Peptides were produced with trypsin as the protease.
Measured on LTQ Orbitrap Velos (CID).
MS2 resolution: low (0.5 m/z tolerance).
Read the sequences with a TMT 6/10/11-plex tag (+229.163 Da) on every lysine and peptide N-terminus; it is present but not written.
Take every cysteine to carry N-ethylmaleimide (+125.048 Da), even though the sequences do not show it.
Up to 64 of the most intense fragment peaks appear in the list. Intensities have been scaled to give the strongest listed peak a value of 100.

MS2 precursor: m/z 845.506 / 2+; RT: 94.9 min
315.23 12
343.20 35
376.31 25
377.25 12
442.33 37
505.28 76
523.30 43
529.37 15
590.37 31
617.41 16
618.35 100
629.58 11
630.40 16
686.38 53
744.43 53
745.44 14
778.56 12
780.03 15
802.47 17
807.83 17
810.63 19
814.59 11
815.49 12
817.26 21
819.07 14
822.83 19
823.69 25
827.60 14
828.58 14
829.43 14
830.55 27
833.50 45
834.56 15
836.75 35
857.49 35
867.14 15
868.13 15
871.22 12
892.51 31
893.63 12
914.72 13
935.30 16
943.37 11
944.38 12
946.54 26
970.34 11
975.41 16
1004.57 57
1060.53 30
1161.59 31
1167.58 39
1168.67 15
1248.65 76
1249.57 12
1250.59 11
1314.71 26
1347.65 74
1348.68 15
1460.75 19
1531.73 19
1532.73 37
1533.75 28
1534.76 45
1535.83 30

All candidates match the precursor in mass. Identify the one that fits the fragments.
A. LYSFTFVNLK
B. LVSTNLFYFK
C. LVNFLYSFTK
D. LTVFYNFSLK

B = LVSTNLFYFK.

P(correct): 99%
Peak identities: y1 = 376.31, y2 = 523.30, y3 = 686.38, y4 = 833.50, y5 = 946.54, y6 = 1060.53, y7 = 1161.59, y8 = 1248.65, y9 = 1347.65, b1 = 343.20, b2 = 442.33, b3 = 529.37, b4 = 630.40, b5 = 744.43, b6 = 857.49, b7 = 1004.57, b8 = 1167.58, b9 = 1314.71, y2-H2O = 505.28, y4-H2O = 815.49, a1 = 315.23, precursor-H2O++ = 836.75, b5 iso1 = 745.44, y4 iso1 = 834.56, b8 iso1 = 1168.67, y8 iso1 = 1249.57, y9 iso1 = 1348.68